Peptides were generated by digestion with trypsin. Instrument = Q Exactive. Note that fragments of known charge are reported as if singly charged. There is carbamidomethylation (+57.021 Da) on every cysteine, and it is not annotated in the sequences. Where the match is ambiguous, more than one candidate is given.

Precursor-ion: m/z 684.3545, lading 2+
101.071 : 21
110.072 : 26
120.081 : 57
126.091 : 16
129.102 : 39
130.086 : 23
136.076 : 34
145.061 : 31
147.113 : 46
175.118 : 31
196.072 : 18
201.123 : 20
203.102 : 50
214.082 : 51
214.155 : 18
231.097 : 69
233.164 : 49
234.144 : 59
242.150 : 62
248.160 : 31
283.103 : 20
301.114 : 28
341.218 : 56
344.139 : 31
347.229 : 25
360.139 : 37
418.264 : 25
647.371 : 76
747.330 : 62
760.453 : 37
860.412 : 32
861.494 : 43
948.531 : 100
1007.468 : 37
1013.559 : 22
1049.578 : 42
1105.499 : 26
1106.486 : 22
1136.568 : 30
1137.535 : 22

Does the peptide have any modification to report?
No reportable modification.

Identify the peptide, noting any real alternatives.
  GSSSTSTLTQAISK - high

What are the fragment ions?
mz,ion
948.531,y9+
647.371,y6+
234.144,y2+
214.082,b3-H2O+
147.113,y1+
861.494,y8+
1049.578,y10+
129.102,y1-H2O+
760.453,y7+
145.061,b2+
301.114,b4-H2O+
347.229,y3+
418.264,y4+
130.086,y1-NH3+
101.071,imm(Q)

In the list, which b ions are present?
b2.